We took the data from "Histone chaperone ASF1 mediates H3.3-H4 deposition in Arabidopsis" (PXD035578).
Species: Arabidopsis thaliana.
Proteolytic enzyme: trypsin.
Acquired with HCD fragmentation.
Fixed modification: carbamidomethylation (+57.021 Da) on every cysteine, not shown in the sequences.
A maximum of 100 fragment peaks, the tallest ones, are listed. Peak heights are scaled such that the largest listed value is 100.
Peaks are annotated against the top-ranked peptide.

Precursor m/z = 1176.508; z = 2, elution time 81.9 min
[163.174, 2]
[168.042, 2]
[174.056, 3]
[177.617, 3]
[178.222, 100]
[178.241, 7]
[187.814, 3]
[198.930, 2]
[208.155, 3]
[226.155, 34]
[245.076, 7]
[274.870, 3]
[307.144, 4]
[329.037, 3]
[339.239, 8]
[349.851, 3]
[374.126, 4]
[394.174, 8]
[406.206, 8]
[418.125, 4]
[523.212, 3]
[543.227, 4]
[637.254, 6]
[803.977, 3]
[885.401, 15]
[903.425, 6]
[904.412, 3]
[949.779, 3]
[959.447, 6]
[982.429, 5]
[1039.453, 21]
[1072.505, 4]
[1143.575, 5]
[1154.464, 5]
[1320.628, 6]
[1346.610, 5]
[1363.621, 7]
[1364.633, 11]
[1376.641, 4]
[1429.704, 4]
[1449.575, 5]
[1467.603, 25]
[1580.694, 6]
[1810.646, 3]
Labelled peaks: 307.144 = y2 | 394.174 = y3 | 523.212 = y4 | 637.254 = y5 | 982.429 = y8 | 1039.453 = y9 | 1154.464 = y10 | 1580.694 = y14 | 903.425 = y16 2+ | 174.056 = b1 | 418.125 = b3 | 885.401 = b7 | 1467.603 = b13 | 1449.575 = y13-H2O | 959.447 = y17-NH3 2+ | 339.239 = internal PKL
Potential peptides:
#1 (+42.01)-MEDEPKLPTDDGPTFNESCK, probability 0.99
PTMs: acetylation on the N-terminus | Theoretical neutral mass: 2350.9933 Da | Matched intensity: 35% | Bonds covered: 13 of 19 | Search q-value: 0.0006 | Source protein: Ubinuclein-2 (UBN2, F4I700) | Species: Arabidopsis thaliana